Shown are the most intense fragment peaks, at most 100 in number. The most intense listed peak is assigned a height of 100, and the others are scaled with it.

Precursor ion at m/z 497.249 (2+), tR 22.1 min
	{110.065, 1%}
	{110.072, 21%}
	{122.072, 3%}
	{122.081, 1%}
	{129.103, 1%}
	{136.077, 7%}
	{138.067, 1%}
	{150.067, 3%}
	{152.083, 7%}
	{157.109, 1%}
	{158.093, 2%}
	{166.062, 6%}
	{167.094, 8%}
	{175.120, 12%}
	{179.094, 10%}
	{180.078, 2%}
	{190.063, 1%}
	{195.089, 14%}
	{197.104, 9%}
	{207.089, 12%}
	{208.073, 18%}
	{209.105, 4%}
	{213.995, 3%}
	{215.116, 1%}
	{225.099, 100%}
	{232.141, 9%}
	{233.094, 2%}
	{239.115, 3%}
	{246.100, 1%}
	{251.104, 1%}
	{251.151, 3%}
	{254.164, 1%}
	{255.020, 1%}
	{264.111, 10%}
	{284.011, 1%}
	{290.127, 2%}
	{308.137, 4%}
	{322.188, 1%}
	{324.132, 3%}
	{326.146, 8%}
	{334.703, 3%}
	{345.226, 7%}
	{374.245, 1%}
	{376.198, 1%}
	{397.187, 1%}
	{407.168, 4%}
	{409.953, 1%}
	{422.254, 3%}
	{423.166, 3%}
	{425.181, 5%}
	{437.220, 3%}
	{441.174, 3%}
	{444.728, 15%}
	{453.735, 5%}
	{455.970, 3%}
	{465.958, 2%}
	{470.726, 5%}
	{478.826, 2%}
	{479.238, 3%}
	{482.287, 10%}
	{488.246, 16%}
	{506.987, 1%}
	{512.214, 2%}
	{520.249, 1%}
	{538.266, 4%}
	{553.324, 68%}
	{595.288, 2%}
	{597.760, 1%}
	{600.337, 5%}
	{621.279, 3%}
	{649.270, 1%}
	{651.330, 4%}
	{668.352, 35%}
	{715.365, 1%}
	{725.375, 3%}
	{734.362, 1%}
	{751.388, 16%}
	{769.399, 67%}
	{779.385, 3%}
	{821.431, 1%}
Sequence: SHTDAHLGR
Estimated probability: 99%
Modifications: none; Backbone bonds with an ion: 8 of 8; Protein match: Calpain-8 (CAPN8, A6NHC0); Residues: 444-452; Organism: Homo sapiens; Order not shown by the fragments: none
Ion assignments: immonium H 110.072, y1-H2O+ 157.109, y1-NH3+ 158.093, y1+ 175.120, a2+ 197.104, b2-H2O+ 207.089, int(AH) 209.105, y2-NH3+ 215.116, b2+ 225.099, y2+ 232.141, int(HT) 239.115, int(HL) 251.151, b3-H2O+ 308.137, int(AHL) 322.188, int(DAH) 324.132, b3+ 326.146, y3+ 345.226, y7-H2O++ 376.198, b4-H2O+ 423.166, int(HTDA) 425.181, int(DAHL) 437.220, b4+ 441.174, y8-H2O++ 444.728, y8++ 453.735, y4+ 482.287, parent-H2O++ 488.246, b5+ 512.214, y5+ 553.324, a6+ 621.279, b6+ 649.270, y6-NH3+ 651.330, y6+ 668.352, y7-H2O+ 751.388, y7+ 769.399

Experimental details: The sample analysed here came from Homo sapiens. Fragmentation method: HCD.